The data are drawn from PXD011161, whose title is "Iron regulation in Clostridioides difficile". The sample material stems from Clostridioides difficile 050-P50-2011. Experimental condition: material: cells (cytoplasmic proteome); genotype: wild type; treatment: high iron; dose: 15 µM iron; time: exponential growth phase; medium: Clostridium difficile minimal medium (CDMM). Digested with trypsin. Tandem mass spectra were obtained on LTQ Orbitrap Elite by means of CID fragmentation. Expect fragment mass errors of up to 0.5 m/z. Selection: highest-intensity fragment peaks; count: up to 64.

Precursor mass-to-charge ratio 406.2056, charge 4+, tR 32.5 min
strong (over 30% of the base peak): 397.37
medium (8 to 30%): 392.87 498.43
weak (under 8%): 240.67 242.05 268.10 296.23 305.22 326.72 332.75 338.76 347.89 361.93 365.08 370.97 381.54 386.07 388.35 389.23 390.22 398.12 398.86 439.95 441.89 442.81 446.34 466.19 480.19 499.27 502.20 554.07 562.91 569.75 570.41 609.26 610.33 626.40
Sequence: ERPDEIRPYTM[Oxidation]AK (0.98)
PTMs: oxidation on M11
Formula: C69H112N20O23S
Monoisotopic mass: 1620.7930 Da
Intensity explained: 14%
Bonds covered: 2 of 12
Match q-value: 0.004
Measured neutral mass: 1620.793 Da
Annotated peaks: y7++ 441.89 | y9++ 562.91 | b6++ 370.97 | y8++ or y12+++ 498.43